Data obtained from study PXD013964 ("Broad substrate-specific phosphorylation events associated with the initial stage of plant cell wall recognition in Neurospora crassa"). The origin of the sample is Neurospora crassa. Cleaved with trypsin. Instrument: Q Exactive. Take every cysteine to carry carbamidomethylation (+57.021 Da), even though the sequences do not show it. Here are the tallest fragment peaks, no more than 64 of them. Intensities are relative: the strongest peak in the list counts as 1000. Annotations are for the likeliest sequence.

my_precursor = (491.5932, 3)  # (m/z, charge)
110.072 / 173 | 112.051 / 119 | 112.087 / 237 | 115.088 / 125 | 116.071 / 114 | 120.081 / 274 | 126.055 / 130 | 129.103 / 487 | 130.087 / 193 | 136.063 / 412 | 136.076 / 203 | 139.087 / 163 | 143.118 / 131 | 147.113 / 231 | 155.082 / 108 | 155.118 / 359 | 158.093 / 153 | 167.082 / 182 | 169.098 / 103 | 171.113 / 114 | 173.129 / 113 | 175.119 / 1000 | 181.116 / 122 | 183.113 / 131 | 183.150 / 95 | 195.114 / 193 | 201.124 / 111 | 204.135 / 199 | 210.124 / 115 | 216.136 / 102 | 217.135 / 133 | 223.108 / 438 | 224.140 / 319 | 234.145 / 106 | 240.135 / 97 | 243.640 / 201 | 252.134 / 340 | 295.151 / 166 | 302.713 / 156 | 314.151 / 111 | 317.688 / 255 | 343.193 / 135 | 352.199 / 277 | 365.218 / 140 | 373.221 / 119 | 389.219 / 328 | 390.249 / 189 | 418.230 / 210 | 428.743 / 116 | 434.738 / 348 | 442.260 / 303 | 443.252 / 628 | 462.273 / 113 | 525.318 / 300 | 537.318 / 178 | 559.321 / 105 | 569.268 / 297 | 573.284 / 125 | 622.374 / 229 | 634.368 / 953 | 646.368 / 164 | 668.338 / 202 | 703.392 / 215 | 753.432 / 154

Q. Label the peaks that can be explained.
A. 112.087 imm. R-NH3, 143.118 a2, 158.093 y1-NH3, 171.113 b2, 175.119 y1, 365.218 b4, 462.273 b5, 525.318 y5-H3PO4, 559.321 b6, 622.374 y6-H3PO4, 753.432 b8

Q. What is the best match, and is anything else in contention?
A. {"VAPPPPPPPPALS[Phospho]R": "99%"}

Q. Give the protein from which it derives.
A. Serine/threonine-protein kinase ste20 (stk-4, Q7RZD3), residues 224 to 237.